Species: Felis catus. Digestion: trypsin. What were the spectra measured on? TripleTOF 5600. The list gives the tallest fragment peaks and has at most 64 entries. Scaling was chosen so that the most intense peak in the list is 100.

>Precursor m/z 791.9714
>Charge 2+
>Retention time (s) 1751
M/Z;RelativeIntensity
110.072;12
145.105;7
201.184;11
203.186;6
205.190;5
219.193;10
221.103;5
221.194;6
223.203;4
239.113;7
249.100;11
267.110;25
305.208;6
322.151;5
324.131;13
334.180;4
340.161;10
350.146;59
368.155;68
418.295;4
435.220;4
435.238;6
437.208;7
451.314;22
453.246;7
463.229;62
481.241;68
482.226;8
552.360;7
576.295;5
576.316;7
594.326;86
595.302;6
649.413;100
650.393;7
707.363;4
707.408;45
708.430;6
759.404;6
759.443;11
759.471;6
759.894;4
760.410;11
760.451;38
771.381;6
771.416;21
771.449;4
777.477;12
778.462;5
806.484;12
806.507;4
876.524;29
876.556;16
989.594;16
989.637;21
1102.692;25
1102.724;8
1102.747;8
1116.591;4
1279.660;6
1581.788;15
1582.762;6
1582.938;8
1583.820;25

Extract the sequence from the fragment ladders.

Precursor record: m/z 791.9714 | charge 2+ | neutral mass 1581.928 Da.

y ions, from the C-terminus, starting at water plus a proton (19.018):
y1 451.314: +432.296 = K(+304.21)
y2 552.360: +101.046 = T
y3 649.413: +97.053 = P
y4 777.477: +128.064 = Q
y5 876.556: +99.079 = V
y6 989.637: +113.081 = L/I
y7 1102.724: +113.087 = L/I
Gap between the last y ion and the whole peptide (MH+): 480.21 = residues left unassigned

Reading from the N-terminal end, the b series starts at a proton (1.007):
b2 267.110: +266.103 = possibly E + H
b3 368.155: +101.045 = T
b4 481.241: +113.086 = L/I
b5 594.326: +113.085 = L/I
b6 707.408: +113.082 = L/I
b7 806.484: +99.076 = V

So far the sequence reads {266.103}TLLLVQPTK[iTRAQ8plex], with masses in place of the unread parts. Each L may be isoleucine.

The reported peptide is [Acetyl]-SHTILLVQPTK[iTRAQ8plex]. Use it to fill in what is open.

266.103: [Acetyl]-SH, 266.102 by calculation
Peptide mass: 1581.940 Da (calculated).

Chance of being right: 99%
Peaks accounted for: 649.41 [y3] | 594.33 [b5] | 368.16 [b3] | 481.24 [b4] | 463.23 [b4-18] | 350.15 [b3-18] | 707.41 [b6] | 760.45 [y4-17] | 267.11 [b2] | 451.31 [y1] | 989.64 [y6] | 876.56 [y5] | 777.48 [y4] | 110.07 [imm H] | 806.48 [b7] | 249.10 [b2-18] | 340.16 [a3] | 1102.72 [y7] | 576.32 [b5-18] | 552.36 [y2] | 453.25 [a4] | 239.11 [a2] | 759.47 [y4-18]